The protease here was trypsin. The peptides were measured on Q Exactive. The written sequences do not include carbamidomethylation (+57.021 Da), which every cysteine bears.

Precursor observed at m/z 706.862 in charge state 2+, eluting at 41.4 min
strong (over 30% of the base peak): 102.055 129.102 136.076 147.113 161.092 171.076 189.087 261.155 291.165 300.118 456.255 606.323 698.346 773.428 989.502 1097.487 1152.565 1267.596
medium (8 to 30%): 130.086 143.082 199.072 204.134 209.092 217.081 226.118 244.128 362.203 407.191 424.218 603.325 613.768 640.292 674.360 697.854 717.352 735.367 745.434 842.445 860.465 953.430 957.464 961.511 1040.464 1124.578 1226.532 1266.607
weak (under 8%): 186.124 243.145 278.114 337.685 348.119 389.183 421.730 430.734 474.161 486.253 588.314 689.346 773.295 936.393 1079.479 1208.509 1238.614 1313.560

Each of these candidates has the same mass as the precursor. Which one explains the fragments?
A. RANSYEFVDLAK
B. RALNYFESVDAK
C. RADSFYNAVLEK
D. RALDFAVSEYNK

RALDFAVSEYNK, candidate D.

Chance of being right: 99%
Interpreted peaks: immonium E at 102.06; y1-H2O at 129.10; y1-NH3 at 130.09; immonium Y at 136.08; y1 at 147.11; internal SE-CO at 189.09; internal SE-H2O at 199.07; internal SE at 217.08; y2-H2O at 243.15; y2-NH3 at 244.13; y2 at 261.16; internal YN at 278.11; b6^2 at 337.69; y3-NH3 at 407.19; b8-H2O^2 at 421.73; y3 at 424.22; b8^2 at 430.73; b4 at 456.26; b9-H2O^2 at 486.25; b5 at 603.33; y5 at 640.29; b6 at 674.36; precursor-H2O^2 at 697.85; precursor-NH3^2 at 698.35; a7 at 745.43; b7 at 773.43; b8-H2O at 842.45; b8 at 860.47; y8 at 957.46; a9 at 961.51; b9 at 989.50; b10 at 1152.57; a11 at 1238.61; b11 at 1266.61